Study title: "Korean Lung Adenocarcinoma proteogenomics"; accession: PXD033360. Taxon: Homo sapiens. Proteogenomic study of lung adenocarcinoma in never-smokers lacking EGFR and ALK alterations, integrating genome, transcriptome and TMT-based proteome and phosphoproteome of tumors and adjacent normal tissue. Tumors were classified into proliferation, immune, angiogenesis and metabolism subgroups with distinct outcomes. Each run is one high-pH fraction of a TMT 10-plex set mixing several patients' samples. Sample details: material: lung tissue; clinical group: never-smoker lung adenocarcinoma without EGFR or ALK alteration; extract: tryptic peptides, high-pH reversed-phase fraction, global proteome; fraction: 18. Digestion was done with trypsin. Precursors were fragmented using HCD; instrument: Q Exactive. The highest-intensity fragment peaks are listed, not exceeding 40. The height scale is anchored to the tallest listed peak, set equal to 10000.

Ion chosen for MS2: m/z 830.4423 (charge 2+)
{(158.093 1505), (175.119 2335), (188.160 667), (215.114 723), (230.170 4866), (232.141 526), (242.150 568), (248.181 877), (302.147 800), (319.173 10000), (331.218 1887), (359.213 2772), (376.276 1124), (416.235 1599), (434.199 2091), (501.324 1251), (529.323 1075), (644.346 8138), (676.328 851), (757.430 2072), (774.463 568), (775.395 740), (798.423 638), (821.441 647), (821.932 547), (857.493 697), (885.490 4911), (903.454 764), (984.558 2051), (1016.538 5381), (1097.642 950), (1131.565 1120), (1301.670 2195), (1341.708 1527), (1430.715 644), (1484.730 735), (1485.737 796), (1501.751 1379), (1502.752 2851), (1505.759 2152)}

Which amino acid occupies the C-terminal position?
It is arginine (R).

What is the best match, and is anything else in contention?
[TMT6plex]-EGLDLQVLEDSGR, 99%

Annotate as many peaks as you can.
y3 at 319.173, b4 at 644.346, y9 at 1016.538, b6 at 885.490, whole tag at 230.170, b1 at 359.213, y1 at 175.119, y12 at 1301.670, y4 at 434.199, b5 at 757.430, b7 at 984.558, a1 at 331.218, b2 at 416.235, b10 at 1341.708, y1-NH3 at 158.093, a3 at 501.324, y10 at 1131.565, b3 at 529.323, b8 at 1097.642, y6 at 676.328, y3-NH3 at 302.147, y8 at 903.454, y7 at 775.395, y2-NH3 at 215.114, a6 at 857.493, precursor-H2O++ at 821.441, internal LQ at 242.150, precursor-NH3++ at 821.932, y2 at 232.141

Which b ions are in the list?
b1, b2, b3, b4, b5, b6, b7, b8 and b10.

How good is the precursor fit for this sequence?
Error +1.3 ppm vs. calculated m/z 830.4412.

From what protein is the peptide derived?
Calsyntenin-1 (CLSTN1, O94985), residues 563 to 575.

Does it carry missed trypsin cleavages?
There are none.